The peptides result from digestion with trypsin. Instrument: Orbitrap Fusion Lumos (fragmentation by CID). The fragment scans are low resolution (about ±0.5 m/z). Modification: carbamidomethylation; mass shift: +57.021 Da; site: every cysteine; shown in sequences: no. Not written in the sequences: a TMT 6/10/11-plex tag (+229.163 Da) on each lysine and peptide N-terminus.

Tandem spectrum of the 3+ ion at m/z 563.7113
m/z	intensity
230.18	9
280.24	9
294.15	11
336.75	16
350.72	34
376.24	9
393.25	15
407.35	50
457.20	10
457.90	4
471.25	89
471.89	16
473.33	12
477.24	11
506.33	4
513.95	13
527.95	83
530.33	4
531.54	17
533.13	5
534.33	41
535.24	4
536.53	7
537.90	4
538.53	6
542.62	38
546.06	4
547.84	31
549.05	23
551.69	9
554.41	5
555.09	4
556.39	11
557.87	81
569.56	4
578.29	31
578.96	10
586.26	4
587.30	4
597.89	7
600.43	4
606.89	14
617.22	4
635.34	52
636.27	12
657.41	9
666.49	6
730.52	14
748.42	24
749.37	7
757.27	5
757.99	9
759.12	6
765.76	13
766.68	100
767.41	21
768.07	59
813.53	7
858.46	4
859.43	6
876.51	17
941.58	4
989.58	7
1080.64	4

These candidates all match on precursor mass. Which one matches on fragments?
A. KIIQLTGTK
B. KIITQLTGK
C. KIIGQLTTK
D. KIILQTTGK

Choice A (KIIQLTGTK).

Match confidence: 99%
What each peak is:
294.15: b1^2
350.72: b2^2
376.24: y1
407.35: b3^2
471.25: b4^2
477.24: y2
527.95: b5^2
534.33: y3
535.24: y3 13C
551.69: y8^2
557.87: p-H2O^3
578.29: b6^2
587.30: b1
597.89: b7-H2O^2
606.89: b7^2
635.34: y4
636.27: y4 13C
657.41: b8^2
748.42: y5
749.37: y5 13C
813.53: b3
858.46: y6-H2O
859.43: y6-NH3
876.51: y6
941.58: b4
989.58: y7